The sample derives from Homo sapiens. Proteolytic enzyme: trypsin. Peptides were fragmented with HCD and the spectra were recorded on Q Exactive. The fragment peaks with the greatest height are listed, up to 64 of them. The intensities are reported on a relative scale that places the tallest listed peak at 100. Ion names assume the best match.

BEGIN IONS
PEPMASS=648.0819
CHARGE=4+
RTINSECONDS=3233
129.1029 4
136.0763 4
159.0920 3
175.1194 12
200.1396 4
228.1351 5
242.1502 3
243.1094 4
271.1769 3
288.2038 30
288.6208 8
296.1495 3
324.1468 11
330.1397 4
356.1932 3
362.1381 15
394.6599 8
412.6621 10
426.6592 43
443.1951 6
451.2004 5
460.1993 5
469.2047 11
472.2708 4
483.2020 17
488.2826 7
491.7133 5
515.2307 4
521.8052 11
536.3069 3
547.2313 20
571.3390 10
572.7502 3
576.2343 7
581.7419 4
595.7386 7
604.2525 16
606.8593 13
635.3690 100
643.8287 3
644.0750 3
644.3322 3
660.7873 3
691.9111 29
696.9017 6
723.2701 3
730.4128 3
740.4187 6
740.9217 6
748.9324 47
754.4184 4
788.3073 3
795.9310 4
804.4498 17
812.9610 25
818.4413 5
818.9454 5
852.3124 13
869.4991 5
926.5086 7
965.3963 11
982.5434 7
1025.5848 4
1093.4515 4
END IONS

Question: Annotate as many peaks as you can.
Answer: 159.0920 (W immonium) | 175.1194 (y1) | 200.1396 (internal NL-CO) | 228.1351 (internal NL) | 242.1502 (internal LQ) | 243.1094 (internal QN) | 271.1769 (y2-NH3) | 288.2038 (y2) | 288.6208 (b4++) | 296.1495 (a2) | 324.1468 (b2) | 356.1932 (internal LQN) | 362.1381 (b5++) | 426.6592 (b6++) | 443.1951 (b3-H2O) | 472.2708 (y8++) | 483.2020 (b7++) | 488.2826 (y4) | 521.8052 (y9++) | 547.2313 (b8++) | 571.3390 (y10++) | 576.2343 (b4) | 595.7386 (b9-NH3++) | 604.2525 (b9++) | 606.8593 (y11++) | 635.3690 (y12++) | 643.8287 (precursor-NH3++++) | 644.0750 (precursor-NH3++++ M+1) | 691.9111 (y13++) | 723.2701 (b5) | 730.4128 (y6) | 740.4187 (y14-NH3++) | 740.9217 (y14-NH3++ M+1) | 748.9324 (y14++) | 804.4498 (y15-NH3++) | 812.9610 (y15++) | 852.3124 (b6) | 869.4991 (y16++) | 926.5086 (y8-NH3) | 965.3963 (b7) | 1025.5848 (y9-NH3) | 1093.4515 (b8)

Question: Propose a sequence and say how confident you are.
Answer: HWHDM[+15.9949]ELQNLGAVVGRLEAELR
ID confidence: 0.99
Close rivals: none

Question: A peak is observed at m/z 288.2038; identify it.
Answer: mz=288.2038; ion=y2; description=the last 2 residues (LR), charge 1+

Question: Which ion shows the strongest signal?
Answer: The ion observed at m/z 635.3690 is y12++. It represents the last 12 residues (GAVVGRLEAELR), charge 2+.

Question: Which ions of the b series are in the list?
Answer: b2, b4, b5, b6, b7, b8 and b9.

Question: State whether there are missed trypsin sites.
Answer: n = 1; after R16.